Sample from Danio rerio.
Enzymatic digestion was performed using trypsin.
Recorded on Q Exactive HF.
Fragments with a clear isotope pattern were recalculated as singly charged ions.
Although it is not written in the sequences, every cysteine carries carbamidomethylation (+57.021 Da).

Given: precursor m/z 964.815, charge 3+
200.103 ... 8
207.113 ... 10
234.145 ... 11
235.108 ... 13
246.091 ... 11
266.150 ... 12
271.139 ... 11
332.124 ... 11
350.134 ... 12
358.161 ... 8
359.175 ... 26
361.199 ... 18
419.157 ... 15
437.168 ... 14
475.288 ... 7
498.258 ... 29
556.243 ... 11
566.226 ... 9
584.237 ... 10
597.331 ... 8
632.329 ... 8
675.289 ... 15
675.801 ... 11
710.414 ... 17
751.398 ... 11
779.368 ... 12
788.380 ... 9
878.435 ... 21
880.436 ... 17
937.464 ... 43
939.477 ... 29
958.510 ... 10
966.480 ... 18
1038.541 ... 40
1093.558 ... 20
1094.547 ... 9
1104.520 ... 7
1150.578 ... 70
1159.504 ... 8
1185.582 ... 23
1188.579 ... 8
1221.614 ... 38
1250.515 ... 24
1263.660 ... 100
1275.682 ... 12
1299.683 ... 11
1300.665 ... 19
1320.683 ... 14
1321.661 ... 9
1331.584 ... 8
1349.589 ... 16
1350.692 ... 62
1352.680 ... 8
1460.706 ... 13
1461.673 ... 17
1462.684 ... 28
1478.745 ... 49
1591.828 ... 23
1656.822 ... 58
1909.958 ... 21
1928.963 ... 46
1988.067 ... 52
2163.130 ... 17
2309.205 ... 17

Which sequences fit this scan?
FSDSFFSSPVSLIQSPQVNDLVHWR
Probability correct: 99%
Next best: none close

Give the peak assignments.
a2 207.113 | b2 235.108 | b3-H2O 332.124 | b3 350.134 | y2 361.199 | b4-H2O 419.157 | b4 437.168 | y3 498.258 | a5 556.243 | b5-H2O 566.226 | b5 584.237 | y4 597.331 | y10 2+ 632.329 | y5 710.414 | y7 939.477 | y8 1038.541 | y10 1263.660 | y23-H2O 2+ 1320.683 | y11 1350.692 | y12 1478.745 | y13 1591.828 | y17 1988.067 | y20 2309.205

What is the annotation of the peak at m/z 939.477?
The signal at m/z 939.477 is annotated y7: the last 7 residues (NDLVHWR), charge 1+.

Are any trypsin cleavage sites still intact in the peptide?
No missed sites.

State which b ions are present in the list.
b2, b3, b4 and b5.